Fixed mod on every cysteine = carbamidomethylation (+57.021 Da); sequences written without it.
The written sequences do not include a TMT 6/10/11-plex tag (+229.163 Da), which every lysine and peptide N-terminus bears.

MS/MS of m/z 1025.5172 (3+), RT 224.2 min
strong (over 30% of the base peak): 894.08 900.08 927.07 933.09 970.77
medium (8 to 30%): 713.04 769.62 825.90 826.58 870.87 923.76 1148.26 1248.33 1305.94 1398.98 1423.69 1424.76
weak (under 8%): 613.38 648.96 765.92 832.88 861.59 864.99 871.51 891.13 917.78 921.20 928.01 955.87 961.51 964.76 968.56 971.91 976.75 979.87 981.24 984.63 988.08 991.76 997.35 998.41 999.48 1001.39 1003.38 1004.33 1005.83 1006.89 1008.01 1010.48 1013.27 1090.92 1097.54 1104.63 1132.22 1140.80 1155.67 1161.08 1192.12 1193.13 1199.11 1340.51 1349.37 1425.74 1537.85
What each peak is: y12^2+ or b10^2+ 713.04, y13^2+ or b11^2+ 769.62, y14^2+ or b12^2+ 825.90, b5 861.59, b20^3+ 870.87, b21^3+ 900.08, b22^3+ 933.09, b23^3+ 970.77, b6 998.41, b7 1097.54, b17^2+ 1148.26, b19^2+ 1248.33, b20^2+ 1305.94, b21^2+ 1349.37, b22^2+ 1398.98, y12 or b10 1424.76
Peptide call: QVCEDHVQAQILPFREDSLDSVLF 0.99
Molecular formula: C133[13C]4H213N34[15N]O43S | Theoretical neutral mass: 3073.5382 Da | Precursor error: -2.7 ppm | Intensity explained: 44% | Cleavages seen: 9 of 23 | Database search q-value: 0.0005 | Source protein: Cullin-4A (Cul4a, B2RYJ3) | Specificity: one end was not made by the enzyme

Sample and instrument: Sample organism: Rattus norvegicus. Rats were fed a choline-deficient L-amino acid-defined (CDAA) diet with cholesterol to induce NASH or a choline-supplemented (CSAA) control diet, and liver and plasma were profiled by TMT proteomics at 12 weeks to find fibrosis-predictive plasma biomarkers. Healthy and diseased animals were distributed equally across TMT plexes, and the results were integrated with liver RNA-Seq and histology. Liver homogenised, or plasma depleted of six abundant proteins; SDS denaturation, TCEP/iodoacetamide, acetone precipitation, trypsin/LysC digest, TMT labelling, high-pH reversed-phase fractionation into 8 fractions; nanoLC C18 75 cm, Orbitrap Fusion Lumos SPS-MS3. Sample details: strain: Han Wistar (RjHan:WI); time: 12 weeks on diet; diet: CDAA and CSAA animals mixed in one TMT plex. The digestion used trypsin. MS/MS on Orbitrap Fusion Lumos, fragmentation by CID. Expect fragment mass errors of up to 0.5 m/z.